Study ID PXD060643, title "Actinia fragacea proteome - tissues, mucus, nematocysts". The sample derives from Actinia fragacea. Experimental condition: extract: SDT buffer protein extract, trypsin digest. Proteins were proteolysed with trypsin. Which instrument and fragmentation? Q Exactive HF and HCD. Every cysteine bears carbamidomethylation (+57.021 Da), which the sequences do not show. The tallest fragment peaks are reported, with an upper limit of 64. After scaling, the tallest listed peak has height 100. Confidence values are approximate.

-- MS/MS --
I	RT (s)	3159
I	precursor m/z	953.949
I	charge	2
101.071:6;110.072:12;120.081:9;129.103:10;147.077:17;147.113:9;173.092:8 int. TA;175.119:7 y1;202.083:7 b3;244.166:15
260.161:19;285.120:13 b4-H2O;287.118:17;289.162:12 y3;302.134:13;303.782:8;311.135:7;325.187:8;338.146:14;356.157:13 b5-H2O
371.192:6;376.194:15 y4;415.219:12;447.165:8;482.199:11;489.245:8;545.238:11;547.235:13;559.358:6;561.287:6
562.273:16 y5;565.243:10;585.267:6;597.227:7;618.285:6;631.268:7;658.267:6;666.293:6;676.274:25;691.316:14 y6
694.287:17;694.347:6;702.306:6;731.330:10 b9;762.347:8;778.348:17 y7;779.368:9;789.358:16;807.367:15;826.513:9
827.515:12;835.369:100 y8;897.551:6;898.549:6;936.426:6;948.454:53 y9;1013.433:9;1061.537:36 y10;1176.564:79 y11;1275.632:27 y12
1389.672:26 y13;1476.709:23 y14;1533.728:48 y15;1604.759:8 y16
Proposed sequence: GGSTAGSNVDLLGSEWSGGR
ID confidence: almost certain, 99%
Modified residues: none
Elemental formula: C78H123N25O31
Calculated mass: 1905.8817 Da
Explained intensity: 55%
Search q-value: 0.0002
Measured neutral mass: 1905.883 Da
Order taken from the database: G1-S3